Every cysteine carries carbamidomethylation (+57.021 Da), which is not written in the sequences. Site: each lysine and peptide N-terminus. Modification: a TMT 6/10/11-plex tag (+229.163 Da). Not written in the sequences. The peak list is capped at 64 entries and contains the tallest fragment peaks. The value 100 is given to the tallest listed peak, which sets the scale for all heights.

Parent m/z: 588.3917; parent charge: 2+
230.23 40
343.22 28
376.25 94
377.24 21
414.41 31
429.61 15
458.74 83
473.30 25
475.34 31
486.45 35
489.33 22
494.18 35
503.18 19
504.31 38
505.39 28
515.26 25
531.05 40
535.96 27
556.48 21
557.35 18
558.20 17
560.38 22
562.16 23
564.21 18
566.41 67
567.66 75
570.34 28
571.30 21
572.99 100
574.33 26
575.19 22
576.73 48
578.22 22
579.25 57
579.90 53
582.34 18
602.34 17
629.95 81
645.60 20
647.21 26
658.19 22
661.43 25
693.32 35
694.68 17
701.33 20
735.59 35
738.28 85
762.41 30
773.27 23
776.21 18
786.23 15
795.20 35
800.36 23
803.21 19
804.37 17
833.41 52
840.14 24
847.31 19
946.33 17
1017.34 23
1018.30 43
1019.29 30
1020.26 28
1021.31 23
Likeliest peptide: LATSVVK (0.98)
PTMs: only the fixed ones | Formula: C48[13C]8H100N10[15N]2O14 | Calculated mass: 1174.7691 Da | Error: -0.2 ppm | Cleavages seen: 6 of 6 | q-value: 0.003 | Protein: Ubiquitin carboxyl-terminal hydrolase 34 (USP34, Q70CQ2) | Observed mass: 1174.769 Da
Assigned peaks: y1 = 376.25, y2 = 475.34, y3 = 574.33, y4 = 661.43, y5 = 762.41, y6 = 833.41, b1 = 343.22, b2 = 414.41, b3 = 515.26, b4 = 602.34, b5 = 701.33, b6 = 800.36, prec-H2O++ = 579.25, y1 13C = 377.24

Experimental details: The sample derives from Homo sapiens. Experimental condition: run type: fraction series; material: hiPSC-derived pancreatic endocrine cells and adult pancreatic islets (mixed in TMT pool); extract: basic pH reversed-phase peptide fraction. The proteins had been digested by trypsin. Mass spectrometer Orbitrap Fusion, fragmentation CID. Fragment tolerance: 0.5 m/z.